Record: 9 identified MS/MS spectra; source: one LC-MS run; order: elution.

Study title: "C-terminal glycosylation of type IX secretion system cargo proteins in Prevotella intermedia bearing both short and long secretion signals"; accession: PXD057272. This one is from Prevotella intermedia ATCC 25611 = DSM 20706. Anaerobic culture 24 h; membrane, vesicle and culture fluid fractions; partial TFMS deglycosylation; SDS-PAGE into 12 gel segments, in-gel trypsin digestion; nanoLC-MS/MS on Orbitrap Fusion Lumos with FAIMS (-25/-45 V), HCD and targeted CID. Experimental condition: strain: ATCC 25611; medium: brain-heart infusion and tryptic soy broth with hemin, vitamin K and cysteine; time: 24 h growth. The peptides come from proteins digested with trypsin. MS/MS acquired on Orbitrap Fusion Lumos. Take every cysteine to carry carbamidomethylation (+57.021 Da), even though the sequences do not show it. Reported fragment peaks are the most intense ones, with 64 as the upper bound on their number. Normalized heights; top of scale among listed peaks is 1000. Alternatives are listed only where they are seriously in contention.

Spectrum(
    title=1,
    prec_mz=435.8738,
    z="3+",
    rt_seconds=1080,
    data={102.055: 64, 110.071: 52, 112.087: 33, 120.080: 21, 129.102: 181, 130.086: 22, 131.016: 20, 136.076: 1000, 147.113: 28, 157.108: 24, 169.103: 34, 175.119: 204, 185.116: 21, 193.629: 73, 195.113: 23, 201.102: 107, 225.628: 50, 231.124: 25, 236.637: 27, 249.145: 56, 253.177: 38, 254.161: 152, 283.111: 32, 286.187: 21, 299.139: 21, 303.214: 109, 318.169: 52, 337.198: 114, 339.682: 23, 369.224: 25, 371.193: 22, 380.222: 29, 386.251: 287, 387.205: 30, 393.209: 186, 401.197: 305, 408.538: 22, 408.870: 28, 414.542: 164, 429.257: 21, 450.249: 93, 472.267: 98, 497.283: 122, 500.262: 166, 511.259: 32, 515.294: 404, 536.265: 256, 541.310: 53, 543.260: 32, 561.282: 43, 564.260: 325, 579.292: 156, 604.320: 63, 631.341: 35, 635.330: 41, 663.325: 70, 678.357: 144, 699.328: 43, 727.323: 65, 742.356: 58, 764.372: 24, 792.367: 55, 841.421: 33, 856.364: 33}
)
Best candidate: RPM(ox)YYEM(ox)KR - almost certain, 99%
Theoretical neutral mass: 1304.6006 Da
Mass error: -0.8 ppm
Marked peaks: 136.076 imm. Y, 515.294 y4-CH4SO, 564.260 b4, 401.197 b3, 386.251 y3-CH4SO, 536.265 a4, 175.119 y1, 500.262 b4-CH4SO, 414.542 p-CH4SO 3+, 579.292 y4, 254.161 b2, 678.357 y5-CH4SO, 337.198 b3-CH4SO, 303.214 y2, 201.102 b3 2+, 450.249 y3, 193.629 y3-CH4SO 2+, 663.325 b5-CH4SO, 727.323 b5, 102.055 imm. E, 742.356 y5, 792.367 b6-CH4SO, 225.628 y3 2+, 699.328 a5, 561.282 y4-H2O, 856.364 b6, 841.421 y6-CH4SO, 112.087 imm. R-NH3, 157.108 y1-H2O, 286.187 y2-NH3

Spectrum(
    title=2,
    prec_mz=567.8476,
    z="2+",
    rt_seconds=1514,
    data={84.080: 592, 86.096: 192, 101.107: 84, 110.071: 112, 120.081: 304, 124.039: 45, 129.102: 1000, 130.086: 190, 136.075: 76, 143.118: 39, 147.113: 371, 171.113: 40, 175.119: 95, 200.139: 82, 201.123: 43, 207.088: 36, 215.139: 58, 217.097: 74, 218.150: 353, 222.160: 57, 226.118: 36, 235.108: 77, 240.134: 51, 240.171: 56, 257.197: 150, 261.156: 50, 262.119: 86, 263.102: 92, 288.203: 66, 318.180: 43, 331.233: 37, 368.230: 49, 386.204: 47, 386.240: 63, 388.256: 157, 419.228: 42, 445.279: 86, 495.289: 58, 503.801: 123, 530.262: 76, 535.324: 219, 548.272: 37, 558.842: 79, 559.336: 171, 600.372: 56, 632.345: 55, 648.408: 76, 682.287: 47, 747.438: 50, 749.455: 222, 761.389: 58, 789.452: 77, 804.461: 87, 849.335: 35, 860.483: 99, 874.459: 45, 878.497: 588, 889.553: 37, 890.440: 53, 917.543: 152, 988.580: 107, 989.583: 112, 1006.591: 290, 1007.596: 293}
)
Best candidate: KKETIFGIAK - almost certain, 99%
Theoretical neutral mass: 1133.6808 Da
Mass error: -0.2 ppm
Marked peaks: 129.102 y1-H2O, 84.080 imm. K-NH3, 878.497 y8, 147.113 y1, 218.150 y2, 120.081 imm. F, 1007.596 y9 iso1, 1006.591 y9, 749.455 y7, 535.324 y5, 86.096 imm. L/I, 130.086 y1-NH3, 559.336 p-NH3 2+, 388.256 y4, 917.543 b8, 257.197 b2, 503.801 y9 2+, 989.583 b9 iso1, 988.580 b9, 860.483 y8-H2O, 804.461 b7, 101.107 a1, 200.139 y2-H2O, 558.842 p-H2O 2+, 648.408 y6, 386.240 b3, 215.139 int. TI, 495.289 y9-NH3 2+, 240.171 b2-NH3, 600.372 b5, 747.438 b6, 368.230 b3-H2O, 201.123 y2-NH3, 318.180 int. IFG, 419.228 int. TIFG, 171.113 int. GI, 143.118 int. GI-CO, 331.233 y3, 889.553 a8

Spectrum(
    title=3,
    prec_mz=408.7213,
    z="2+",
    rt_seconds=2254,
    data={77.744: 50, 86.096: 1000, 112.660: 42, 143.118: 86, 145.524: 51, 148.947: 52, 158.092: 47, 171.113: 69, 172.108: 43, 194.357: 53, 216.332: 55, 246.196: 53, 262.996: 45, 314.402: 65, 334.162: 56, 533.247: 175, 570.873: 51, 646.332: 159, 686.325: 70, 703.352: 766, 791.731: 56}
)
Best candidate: IGWQGAGK - highly likely, 85%
Theoretical neutral mass: 815.4290 Da
Mass error: -1.1 ppm
Marked peaks: 86.096 imm. L/I, 703.352 y7, 646.332 y6, 143.118 a2, 686.325 y7-NH3, 171.113 b2

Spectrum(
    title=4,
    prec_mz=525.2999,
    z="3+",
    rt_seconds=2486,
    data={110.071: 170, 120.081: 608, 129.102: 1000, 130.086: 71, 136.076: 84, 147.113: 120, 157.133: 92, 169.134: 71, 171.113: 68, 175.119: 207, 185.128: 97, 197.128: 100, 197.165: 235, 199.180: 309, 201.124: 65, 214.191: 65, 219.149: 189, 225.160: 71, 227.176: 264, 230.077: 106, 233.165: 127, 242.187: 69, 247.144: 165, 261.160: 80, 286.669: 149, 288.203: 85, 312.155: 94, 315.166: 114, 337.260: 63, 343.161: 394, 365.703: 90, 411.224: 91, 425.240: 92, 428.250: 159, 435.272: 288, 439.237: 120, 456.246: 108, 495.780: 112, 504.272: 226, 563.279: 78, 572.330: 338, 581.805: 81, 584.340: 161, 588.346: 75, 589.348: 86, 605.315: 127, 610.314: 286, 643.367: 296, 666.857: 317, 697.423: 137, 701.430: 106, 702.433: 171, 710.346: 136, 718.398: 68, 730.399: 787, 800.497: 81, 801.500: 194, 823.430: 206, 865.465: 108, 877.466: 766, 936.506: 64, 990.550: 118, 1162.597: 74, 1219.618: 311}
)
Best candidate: KILGGDIFSAHFLR - almost certain, 99%
Theoretical neutral mass: 1572.8776 Da
Mass error: +0.1 ppm
Marked peaks: 730.399 y6, 877.466 y7, 120.081 imm. F, 343.161 int. LGGD, 572.330 y4, 666.857 y12 2+, 1219.618 y11, 199.180 int. IL-CO, 643.367 y5, 435.272 y3, 610.314 y11 2+, 227.176 int. IL, 175.119 y1, 110.071 imm. H, 584.340 b6, 286.669 y4 2+, 697.423 b7, 233.165 int. IF-CO, 439.237 y7 2+, 990.550 y8, 495.780 y8 2+, 230.077 int. GGD, 365.703 y6 2+, 288.203 y2, 581.805 y10 2+, 261.160 int. IF, 1162.597 y10, 225.160 b2-NH3, 169.134 b3-H2O 2+, 242.187 b2, 171.113 int. LG, 214.191 a2, 337.260 b3-H2O
Likely interfering peptide: LAFITIDEK (2+), giving 147.113 y1, 185.128 b2, 605.315 y5, 718.398 y6, 865.465 y7, 936.506 y8

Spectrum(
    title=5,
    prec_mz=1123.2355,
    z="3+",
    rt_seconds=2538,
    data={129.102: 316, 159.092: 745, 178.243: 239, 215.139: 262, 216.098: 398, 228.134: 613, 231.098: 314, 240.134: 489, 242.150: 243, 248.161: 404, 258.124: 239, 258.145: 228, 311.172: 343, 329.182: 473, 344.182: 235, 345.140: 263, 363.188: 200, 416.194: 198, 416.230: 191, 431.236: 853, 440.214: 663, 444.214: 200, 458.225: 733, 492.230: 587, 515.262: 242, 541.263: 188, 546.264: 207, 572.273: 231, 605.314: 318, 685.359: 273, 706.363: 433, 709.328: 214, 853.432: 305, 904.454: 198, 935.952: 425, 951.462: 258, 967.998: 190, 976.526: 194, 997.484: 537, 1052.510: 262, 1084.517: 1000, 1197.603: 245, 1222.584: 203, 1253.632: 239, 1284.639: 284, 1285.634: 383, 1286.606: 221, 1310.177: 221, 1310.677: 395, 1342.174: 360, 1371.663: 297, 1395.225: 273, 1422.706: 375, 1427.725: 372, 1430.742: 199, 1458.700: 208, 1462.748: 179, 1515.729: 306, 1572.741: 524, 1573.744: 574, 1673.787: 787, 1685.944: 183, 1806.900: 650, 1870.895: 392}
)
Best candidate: VSAWAGIINSELQKPTSVSLSM(ox)TNKYDAANR - highly likely, 90%
Theoretical neutral mass: 3366.6878 Da
Mass error: -0.9 ppm
Marked peaks: 431.236 y4, 159.092 imm. W, 1806.900 y17-CH4SO, 240.134 b3-H2O, 935.952 y17 2+, 1310.677 y24-CH4SO 2+ iso1, 1870.895 y17, 1285.634 y23 2+, 1422.706 y13-CH4SO, 1342.174 y24 2+, 685.359 b7, 1052.510 y9, 951.462 y8, 242.150 int. AGI, 515.262 b5, 1253.632 y23-CH4SO 2+, 258.145 b3, 1310.177 y24-CH4SO 2+, 709.328 y6, 546.264 y5, 1222.584 y11-CH4SO, 1430.742 y27-CH4SO 2+, 416.194 int. SAWA, 1462.748 y27 2+
Likely interfering peptide: INTEITGGSSSISGSFTIEDTK (2+), giving 228.134 b2, 248.161 y2, 329.182 b3, 363.188 y3, 458.225 b4, 492.230 y4, 605.314 y5, 706.363 y6, 853.432 y7, 997.484 y9, 1084.517 y10, 1197.603 y11, 1284.639 y12, 1371.663 y13, 1458.700 y14, 1572.741 y16, 1673.787 y17

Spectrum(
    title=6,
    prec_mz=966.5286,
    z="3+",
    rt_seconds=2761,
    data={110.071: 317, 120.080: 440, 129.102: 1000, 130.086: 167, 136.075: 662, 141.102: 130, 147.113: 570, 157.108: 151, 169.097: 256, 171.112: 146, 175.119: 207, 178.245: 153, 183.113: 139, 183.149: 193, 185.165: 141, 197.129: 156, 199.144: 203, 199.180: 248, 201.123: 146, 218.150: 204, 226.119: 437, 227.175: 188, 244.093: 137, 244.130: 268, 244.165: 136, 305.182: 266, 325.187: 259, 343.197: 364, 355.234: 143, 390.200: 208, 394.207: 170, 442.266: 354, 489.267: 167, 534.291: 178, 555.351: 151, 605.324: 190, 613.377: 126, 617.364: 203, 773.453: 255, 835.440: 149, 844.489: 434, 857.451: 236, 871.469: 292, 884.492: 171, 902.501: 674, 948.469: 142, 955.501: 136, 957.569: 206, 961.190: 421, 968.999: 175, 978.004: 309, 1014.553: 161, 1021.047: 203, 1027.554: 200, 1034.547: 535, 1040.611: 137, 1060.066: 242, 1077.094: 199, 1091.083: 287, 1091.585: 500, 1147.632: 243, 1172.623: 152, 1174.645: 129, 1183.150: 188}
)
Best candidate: DKVVIGPAPAPITEYELM(ox)IAGVKVNEK - highly likely, 90%
Theoretical neutral mass: 2896.5620 Da
Mass error: +0.7 ppm
Marked peaks: 129.102 y1-H2O, 136.075 imm. Y, 147.113 y1, 1091.585 b21 2+, 226.119 b2-H2O, 844.489 y8, 343.197 b3, 442.266 b4, 244.130 b2, 325.187 b3-H2O, 773.453 y7, 390.200 y3, 957.569 y9, 617.364 y5, 1027.554 b19 2+, 130.086 y1-NH3, 489.267 y4, 555.351 b5, 1040.611 y10-CH4SO

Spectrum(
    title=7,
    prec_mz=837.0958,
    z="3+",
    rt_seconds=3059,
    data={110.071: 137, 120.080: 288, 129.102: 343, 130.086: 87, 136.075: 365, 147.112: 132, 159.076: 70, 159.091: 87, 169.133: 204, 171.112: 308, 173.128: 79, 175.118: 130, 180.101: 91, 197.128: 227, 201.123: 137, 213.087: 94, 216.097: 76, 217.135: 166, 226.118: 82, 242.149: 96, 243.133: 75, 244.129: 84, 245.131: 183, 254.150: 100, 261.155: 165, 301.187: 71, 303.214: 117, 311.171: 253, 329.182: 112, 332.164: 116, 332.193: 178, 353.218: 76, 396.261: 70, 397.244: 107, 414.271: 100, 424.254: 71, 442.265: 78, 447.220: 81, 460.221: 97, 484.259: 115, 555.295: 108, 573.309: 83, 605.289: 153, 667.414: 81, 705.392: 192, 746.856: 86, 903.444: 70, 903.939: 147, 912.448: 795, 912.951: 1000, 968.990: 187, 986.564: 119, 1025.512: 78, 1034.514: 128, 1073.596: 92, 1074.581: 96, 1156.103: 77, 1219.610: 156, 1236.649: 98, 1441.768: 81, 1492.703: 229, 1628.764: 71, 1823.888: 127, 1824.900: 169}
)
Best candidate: LGASLMIPVDEFNRFTISADANK - almost certain, 99%
Theoretical neutral mass: 2508.2683 Da
Mass error: -1.1 ppm
Marked peaks: 912.951 y16 2+ iso1, 912.448 y16 2+, 129.102 y1-H2O, 171.112 b2, 120.080 imm. F, 311.171 b4-H2O, 197.128 int. PV, 169.133 int. PV-CO, 968.990 y17 2+, 245.131 int. LM, 332.193 y3, 1824.900 y16 iso1, 217.135 int. LM-CO, 261.155 y2, 1219.610 y11-NH3, 605.289 y6, 903.939 y16-NH3 2+, 201.123 int. SL, 147.112 y1, 1034.514 y18 2+, 1823.888 y16, 332.164 int. SLM, 329.182 b4, 555.295 b6-H2O, 414.271 a5, 242.149 b3, 130.086 y1-NH3, 244.129 y2-NH3, 573.309 b6, 447.220 y4, 173.128 int. SL-CO, 1025.512 y18-H2O 2+, 442.265 b5, 216.097 int. GAS, 301.187 a4, 424.254 b5-H2O, 903.444 y16-H2O 2+, 159.076 int. AS

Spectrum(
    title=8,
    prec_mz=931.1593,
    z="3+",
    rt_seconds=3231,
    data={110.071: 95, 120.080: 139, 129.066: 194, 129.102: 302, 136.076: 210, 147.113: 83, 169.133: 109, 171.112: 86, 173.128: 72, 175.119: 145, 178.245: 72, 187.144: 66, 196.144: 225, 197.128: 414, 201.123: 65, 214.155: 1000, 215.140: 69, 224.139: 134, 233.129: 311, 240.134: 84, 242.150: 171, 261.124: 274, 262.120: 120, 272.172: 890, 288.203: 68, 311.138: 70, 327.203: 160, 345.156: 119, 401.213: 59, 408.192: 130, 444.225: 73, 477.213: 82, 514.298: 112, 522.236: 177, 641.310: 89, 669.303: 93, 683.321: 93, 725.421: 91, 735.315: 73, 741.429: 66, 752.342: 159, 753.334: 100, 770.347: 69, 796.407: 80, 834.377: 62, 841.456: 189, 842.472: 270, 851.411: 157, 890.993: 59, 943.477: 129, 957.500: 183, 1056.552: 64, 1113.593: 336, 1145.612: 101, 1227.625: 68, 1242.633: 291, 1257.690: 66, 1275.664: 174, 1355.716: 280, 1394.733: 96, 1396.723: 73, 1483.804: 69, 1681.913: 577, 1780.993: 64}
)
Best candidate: QIPYFNFTIPTKLEGVDTNILDPR - highly likely, 90%
Theoretical neutral mass: 2790.4592 Da
Mass error: -1.1 ppm
Marked peaks: 214.155 a2, 272.172 y2, 136.076 imm. Y, 522.236 int. PYFN, 1275.664 y22 2+, 242.150 b2, 327.203 int. PTK, 175.119 y1, 120.080 imm. F, 224.139 b2-H2O, 408.192 int. PYF, 943.477 y8, 1145.612 y20 2+, 669.303 int. PYFNF, 770.347 int. PYFNFT, 1780.993 y16, 890.993 y16 2+

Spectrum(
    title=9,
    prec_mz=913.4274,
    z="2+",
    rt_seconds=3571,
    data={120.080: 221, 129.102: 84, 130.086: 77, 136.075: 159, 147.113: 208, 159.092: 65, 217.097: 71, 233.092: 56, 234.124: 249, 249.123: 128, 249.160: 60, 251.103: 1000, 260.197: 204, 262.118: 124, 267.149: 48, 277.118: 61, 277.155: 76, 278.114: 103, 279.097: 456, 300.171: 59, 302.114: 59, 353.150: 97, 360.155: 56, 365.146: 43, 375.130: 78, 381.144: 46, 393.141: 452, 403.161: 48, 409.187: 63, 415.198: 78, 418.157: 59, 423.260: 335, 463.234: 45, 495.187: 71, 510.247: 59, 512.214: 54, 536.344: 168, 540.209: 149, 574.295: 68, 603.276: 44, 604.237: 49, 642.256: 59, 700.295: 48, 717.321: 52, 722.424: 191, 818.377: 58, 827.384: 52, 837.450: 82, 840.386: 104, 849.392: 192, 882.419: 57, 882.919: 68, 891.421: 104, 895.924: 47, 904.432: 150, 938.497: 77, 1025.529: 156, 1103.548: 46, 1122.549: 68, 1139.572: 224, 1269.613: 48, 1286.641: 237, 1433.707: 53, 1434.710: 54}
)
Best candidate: DYNFFNSTDWLYLK - almost certain, 99%
Theoretical neutral mass: 1824.8359 Da
Mass error: +2.4 ppm
Marked peaks: 251.103 a2, 279.097 b2, 393.141 b3, 423.260 y3, 234.124 int. NF-CO, 1286.641 y10, 1139.572 y9, 120.080 imm. F, 147.113 y1, 260.197 y2, 722.424 y5, 536.344 y4, 136.075 imm. Y, 1025.529 y8, 540.209 b4, 262.118 int. NF, 278.114 int. YN, 129.102 y1-H2O, 837.450 y6, 375.130 b3-H2O, 415.198 int. DWL, 130.086 y1-NH3, 938.497 y7, 277.155 int. LY, 1122.549 y9-NH3, 159.092 imm. W, 409.187 int. NFF, 249.160 int. LY-CO, 302.114 int. DW, 418.157 int. NSTD, 300.171 int. WL, 512.214 a4, 1434.710 y11 iso1, 1433.707 y11, 1269.613 y10-NH3, 403.161 int. TDW, 463.234 int. WLY, 365.146 a3